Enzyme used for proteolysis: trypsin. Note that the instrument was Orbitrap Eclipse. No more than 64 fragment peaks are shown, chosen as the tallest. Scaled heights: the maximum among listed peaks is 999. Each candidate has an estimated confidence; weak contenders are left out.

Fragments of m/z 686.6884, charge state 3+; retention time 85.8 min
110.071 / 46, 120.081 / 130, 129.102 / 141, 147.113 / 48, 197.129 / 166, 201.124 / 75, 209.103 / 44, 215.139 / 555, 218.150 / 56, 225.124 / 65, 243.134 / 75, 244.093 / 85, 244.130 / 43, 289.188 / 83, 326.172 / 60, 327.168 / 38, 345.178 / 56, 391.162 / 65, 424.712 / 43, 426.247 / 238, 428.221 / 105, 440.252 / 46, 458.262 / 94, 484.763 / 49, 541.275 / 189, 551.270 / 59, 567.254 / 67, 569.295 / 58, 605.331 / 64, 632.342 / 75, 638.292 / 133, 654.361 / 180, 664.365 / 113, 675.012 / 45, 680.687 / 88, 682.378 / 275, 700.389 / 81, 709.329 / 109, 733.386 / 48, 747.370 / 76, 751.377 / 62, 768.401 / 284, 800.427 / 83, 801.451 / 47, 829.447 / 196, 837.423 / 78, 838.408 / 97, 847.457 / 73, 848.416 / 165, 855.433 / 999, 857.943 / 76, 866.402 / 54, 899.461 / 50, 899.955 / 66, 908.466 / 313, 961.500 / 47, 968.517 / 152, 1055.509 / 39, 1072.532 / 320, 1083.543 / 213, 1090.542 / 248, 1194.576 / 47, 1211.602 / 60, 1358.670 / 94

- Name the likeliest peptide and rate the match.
    ELTDKLFQDISNLDHAAK	99%

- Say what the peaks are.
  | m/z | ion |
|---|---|
| 147.113 | y1 |
| 218.150 | y2 |
| 289.188 | y3 |
| 426.247 | y4 |
| 541.275 | y5 |
| 654.361 | y6 |
| 768.401 | y7 |
| 855.433 | y8 |
| 428.221 | y8²⁺ |
| 968.517 | y9 |
| 484.763 | y9²⁺ |
| 1083.543 | y10 |
| 1211.602 | y11 |
| 1358.670 | y12 |
| 800.427 | y14²⁺ |
| 857.943 | y15²⁺ |
| 908.466 | y16²⁺ |
| 243.134 | b2 |
| 700.389 | b6 |
| 847.457 | b7 |
| 1090.542 | b9 |
| 129.102 | y1-H2O |
| 201.124 | y2-NH3 |
| 751.377 | y7-NH3 |
| 837.423 | y8-H2O |
| 838.408 | y8-NH3 |
| 1194.576 | y11-NH3 |
| 899.461 | y16-H2O²⁺ |
| 899.955 | y16-NH3²⁺ |
| 225.124 | b2-H2O |
| 326.172 | b3-H2O |
| 569.295 | b5-H2O |
| 682.378 | b6-H2O |
| 829.447 | b7-H2O |
| 1072.532 | b9-H2O |
| 215.139 | a2 |
| 680.687 | prec-H2O³⁺ |
| 209.103 | int. HA |
| 244.093 | int. QD |
| 244.130 | int. DK |
| 327.168 | int. TDK-H2O |
| 345.178 | int. TDK |
| 391.162 | int. FQD |
| 458.262 | int. LTDK |
| 110.071 | imm(H) |
| 120.081 | imm(F) |

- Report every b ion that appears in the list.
  b2, b6, b7 and b9.

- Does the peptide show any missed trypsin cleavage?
  The missed-cleavage count is 1, with no cut after K5.

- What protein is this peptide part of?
  16 kDa subunit of oxygen evolving system of photosystem II (psbQ, Q7Y1T5, Pisum sativum), residues 191 to 208.